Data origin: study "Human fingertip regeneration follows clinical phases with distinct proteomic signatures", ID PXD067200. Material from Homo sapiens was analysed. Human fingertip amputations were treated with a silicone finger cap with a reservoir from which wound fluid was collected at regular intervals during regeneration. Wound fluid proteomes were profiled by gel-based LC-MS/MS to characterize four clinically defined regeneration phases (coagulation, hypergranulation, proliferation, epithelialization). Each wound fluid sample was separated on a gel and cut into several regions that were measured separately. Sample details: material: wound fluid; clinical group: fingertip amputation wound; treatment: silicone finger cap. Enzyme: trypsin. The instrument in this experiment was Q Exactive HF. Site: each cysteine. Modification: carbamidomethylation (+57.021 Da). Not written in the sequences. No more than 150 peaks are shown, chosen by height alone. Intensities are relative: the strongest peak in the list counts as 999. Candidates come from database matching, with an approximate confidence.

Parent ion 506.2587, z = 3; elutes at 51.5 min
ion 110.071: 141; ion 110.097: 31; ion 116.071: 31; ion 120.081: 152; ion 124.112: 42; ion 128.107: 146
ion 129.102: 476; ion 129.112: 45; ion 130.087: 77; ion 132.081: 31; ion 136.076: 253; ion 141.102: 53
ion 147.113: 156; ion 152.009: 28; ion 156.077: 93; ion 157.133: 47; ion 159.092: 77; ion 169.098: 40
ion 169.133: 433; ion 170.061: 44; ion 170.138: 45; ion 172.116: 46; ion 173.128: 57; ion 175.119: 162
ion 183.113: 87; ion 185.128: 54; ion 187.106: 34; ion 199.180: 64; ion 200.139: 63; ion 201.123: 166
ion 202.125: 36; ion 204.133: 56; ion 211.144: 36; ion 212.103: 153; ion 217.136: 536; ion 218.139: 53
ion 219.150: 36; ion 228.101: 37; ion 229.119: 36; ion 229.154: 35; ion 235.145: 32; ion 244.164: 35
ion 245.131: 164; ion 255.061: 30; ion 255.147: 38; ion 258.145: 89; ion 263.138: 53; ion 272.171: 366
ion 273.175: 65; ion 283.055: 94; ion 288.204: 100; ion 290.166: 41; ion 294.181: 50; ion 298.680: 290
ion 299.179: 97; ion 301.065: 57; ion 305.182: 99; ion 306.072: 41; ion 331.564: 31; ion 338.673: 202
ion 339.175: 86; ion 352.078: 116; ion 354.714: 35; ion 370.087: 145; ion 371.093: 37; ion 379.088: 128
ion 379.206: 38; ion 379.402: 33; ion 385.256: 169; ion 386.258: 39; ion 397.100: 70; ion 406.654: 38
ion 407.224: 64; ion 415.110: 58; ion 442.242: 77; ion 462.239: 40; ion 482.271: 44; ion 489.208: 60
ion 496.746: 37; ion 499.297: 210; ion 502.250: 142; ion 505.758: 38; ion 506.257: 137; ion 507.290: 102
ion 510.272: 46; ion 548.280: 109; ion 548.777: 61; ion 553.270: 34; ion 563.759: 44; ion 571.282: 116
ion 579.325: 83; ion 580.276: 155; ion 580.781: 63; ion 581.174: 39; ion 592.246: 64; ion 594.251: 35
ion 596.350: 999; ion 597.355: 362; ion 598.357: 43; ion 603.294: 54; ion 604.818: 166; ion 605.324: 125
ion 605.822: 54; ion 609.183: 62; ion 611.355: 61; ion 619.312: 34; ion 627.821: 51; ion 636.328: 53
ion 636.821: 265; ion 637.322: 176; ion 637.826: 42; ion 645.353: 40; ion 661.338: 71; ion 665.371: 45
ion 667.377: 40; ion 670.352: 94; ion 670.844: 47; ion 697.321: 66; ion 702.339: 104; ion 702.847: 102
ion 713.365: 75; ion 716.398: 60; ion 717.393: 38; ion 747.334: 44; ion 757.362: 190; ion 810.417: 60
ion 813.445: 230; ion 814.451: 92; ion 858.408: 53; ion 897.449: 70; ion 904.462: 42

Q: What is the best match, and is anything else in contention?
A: IMIAM[Oxidation]LDRDHTGK (0.99)

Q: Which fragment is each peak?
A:
  217.136 a2
  129.102 y1-H2O
  636.821 y11++
  637.322 y11++ M+1
  604.818 y11-CH4SO++
  245.131 b2
  147.113 y1
  580.276 y10++
  110.071 imm. H
  506.257 prec+++
  605.324 y11-CH4SO++ M+1
  571.282 y10-H2O++
  548.280 y10-CH4SO++
  702.339 y12++
  702.847 y12++ M+1
  305.182 y3
  130.087 y1-NH3
  442.242 y4
  713.365 y6
  580.781 y10++ M+1
  548.777 y10-CH4SO++ M+1
  204.133 y2
  605.822 y11-CH4SO++ M+2
  218.139 a2 M+1
  627.821 y11-H2O++
  129.112 imm. R
  637.826 y11++ M+2
  462.239 y8-H2O++
  187.106 y2-NH3